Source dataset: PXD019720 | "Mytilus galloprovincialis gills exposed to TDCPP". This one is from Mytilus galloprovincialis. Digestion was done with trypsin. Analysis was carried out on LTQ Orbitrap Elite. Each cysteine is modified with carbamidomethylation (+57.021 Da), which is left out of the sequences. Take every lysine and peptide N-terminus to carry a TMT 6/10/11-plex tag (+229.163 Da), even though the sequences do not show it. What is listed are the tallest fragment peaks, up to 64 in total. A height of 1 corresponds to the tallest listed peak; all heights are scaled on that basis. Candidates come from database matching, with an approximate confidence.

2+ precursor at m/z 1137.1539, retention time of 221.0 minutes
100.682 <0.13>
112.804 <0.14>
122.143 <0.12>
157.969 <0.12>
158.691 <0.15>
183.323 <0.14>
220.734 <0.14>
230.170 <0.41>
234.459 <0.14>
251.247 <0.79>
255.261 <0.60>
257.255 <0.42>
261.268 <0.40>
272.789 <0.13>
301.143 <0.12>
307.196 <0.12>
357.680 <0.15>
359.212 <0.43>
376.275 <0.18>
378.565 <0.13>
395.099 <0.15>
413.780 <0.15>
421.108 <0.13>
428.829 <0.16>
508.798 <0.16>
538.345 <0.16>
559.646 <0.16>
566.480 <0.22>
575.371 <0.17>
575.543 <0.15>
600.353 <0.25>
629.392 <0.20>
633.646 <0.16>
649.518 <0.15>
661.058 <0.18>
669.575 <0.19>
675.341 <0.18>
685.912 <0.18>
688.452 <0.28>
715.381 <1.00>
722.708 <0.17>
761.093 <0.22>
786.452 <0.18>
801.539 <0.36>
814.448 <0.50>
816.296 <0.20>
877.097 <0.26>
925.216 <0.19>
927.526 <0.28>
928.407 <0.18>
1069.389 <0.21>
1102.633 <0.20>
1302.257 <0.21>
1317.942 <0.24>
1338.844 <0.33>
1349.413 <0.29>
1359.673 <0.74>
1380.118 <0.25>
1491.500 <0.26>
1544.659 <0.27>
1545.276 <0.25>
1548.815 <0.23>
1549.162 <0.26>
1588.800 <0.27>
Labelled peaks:
mz,ion
376.275,y1 +K
575.371,y3 +AQ
688.452,y4 +L
801.539,y5 +L
359.212,b1 +E
600.353,b3 +IQ
715.381,b4 +D
814.448,b5 +V
927.526,b6 +I
1359.673,b10
786.452,a5
230.170,whole tag
Call: EIQDVISETDLLLAQK - 99%
Modified residues: only the fixed ones
Elemental formula: C95[13C]8H175N21[15N]2O33
Monoisotopic mass: 2272.2932 Da
Precursor error: +0.0 ppm
Matched intensity: 30%
Bond coverage: 10 of 15
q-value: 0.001
Protein's organism: Mytilus galloprovincialis
Stretches of unproven order: I2-Q3, S7-D10, A14-Q15